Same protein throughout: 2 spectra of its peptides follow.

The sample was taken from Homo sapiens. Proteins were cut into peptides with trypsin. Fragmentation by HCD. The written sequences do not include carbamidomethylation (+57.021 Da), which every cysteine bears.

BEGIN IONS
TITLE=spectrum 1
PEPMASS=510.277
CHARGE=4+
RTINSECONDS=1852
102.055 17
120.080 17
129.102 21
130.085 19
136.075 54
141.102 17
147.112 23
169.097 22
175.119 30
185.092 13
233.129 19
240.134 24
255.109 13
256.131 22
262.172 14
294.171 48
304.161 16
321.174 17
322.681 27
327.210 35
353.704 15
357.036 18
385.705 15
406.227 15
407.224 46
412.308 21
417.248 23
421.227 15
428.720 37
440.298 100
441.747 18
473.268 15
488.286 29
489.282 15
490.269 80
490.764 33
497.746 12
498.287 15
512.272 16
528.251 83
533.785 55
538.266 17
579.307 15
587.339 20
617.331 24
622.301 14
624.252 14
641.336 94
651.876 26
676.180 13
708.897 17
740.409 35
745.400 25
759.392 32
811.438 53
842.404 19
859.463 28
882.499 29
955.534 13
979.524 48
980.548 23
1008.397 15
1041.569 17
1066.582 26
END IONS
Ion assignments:
m/z 175.119: y1
m/z 304.161: y2
m/z 528.251: y4
m/z 641.336: y5
m/z 321.174: y5^2
m/z 740.409: y6
m/z 811.438: y7
m/z 406.227: y7^2
m/z 441.747: y8^2
m/z 979.524: y9
m/z 490.269: y9^2
m/z 1066.582: y10
m/z 533.785: y10^2
m/z 327.210: b3
m/z 440.298: b4
m/z 587.339: b5
m/z 294.171: b5^2
m/z 322.681: b6^2
m/z 617.331: y12-NH3^2
m/z 385.705: b8-H2O^2
m/z 842.404: b9-NH3
m/z 421.227: b9-H2O^2
m/z 1041.569: b11-H2O
m/z 859.463: b18-NH3^2
m/z 141.102: int. PA-CO
m/z 169.097: int. PA
m/z 185.092: int. SP
m/z 240.134: int. PAA
m/z 256.131: int. SPA
m/z 102.055: Imm-E
Interpretation: RAVLM[Oxidation]GGSALSPAAVISHER
Certainty: high
Next best: none close

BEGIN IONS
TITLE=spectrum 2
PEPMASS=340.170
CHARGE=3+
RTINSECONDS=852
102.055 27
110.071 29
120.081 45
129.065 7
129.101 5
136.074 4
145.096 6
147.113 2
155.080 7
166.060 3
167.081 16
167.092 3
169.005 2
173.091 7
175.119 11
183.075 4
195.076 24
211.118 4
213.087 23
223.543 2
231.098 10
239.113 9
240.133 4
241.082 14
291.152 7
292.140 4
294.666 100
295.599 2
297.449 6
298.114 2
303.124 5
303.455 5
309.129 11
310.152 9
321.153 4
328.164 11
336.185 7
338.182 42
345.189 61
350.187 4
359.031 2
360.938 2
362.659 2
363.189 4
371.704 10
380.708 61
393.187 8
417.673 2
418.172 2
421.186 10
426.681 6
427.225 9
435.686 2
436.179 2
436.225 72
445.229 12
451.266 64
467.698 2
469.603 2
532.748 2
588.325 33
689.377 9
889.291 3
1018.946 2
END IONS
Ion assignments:
m/z 175.119: y1
m/z 338.182: y2
m/z 451.266: y3
m/z 588.325: y4
m/z 294.666: y4^2
m/z 689.377: y5
m/z 345.189: y5^2
m/z 380.708: y6^2
m/z 445.229: y7^2
m/z 321.153: y2-NH3
m/z 336.185: y5-H2O^2
m/z 371.704: y6-H2O^2
m/z 436.225: y7-H2O^2
m/z 241.082: b2-H2O
m/z 102.055: a1
m/z 231.098: a2
m/z 145.096: int. AT-CO
m/z 155.080: int. AT-H2O
m/z 173.091: int. AT
m/z 211.118: int. TH-CO
m/z 239.113: int. TH
m/z 292.140: int. ATH-H2O
m/z 310.152: int. ATH
m/z 110.071: Imm-H
m/z 136.074: Imm-Y
Interpretation: EEATHIYR
Certainty: high
Next best: none close

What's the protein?
Thyroglobulin (TG, P01266).